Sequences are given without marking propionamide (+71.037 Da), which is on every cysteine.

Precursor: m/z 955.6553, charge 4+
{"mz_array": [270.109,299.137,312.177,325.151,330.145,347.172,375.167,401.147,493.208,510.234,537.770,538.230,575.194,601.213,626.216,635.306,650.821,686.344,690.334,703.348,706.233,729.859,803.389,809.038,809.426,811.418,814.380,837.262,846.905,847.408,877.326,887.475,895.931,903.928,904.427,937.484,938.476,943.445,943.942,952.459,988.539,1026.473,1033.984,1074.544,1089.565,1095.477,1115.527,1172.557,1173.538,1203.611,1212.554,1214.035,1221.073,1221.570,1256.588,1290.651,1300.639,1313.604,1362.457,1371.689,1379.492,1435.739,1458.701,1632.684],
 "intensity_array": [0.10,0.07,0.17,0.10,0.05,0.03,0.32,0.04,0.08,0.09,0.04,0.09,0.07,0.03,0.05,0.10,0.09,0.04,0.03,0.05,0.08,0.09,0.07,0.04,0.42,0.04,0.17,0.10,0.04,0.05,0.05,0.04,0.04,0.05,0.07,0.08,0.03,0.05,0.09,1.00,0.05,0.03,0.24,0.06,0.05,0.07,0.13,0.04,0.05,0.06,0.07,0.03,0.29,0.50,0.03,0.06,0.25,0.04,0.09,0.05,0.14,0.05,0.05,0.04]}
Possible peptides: {"DGPMCMMDNQGGAPNYYPNSFSAPEHQPSALEHR": "near certain"}
Monoisotopic mass: 3818.5970 Da
Mass error: -1.3 ppm
Explained intensity: 82%
Cleavages seen: 22 of 33
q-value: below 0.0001
Neutral mass: 3818.592 Da
Residues the ladder does not order: D1-P3, D8-Q10, P24-E25, P28-E32, H33-R34
What each peak is: 952.459 is y17++; 1221.570 is y21++ 13C; 809.426 is y7; 375.167 is int. PNY; 1221.073 is y21++; 1300.639 is y11; 1033.984 is y18++; 312.177 is y2; 814.380 is y21+++; 1379.492 is b13; 1115.527 is y19++; 270.109 is b3; 635.306 is y17+++; 837.262 is b7; 943.942 is y17-NH3++; 650.821 is y11++; 538.230 is int. PNYY; 1362.457 is b13-NH3; 729.859 is y13++; 937.484 is y8; 706.233 is b6; 904.427 is y16++ 13C; 1212.554 is y21-NH3++; 803.389 is y14++; 575.194 is b5; 299.137 is int. PNS; 1074.544 is y9; 1371.689 is y12; 847.408 is y15++ 13C; 903.928 is y16++; 1458.701 is y13; 943.445 is y17-H2O++; 1172.557 is y20++; 537.770 is y9++; 686.344 is y12++; 1313.604 is y24++; 401.147 is b4; 846.905 is y15++; 1256.588 is y22++

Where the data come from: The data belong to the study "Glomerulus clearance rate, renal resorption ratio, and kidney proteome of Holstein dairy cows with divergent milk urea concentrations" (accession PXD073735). Biological source: Bos taurus. Conditions of this sample: strain: German Holstein; material: kidney cortex and medulla; medium: total mixed ration, 15% crude protein. Cleavage enzyme: trypsin. Data acquired on Q Exactive HF.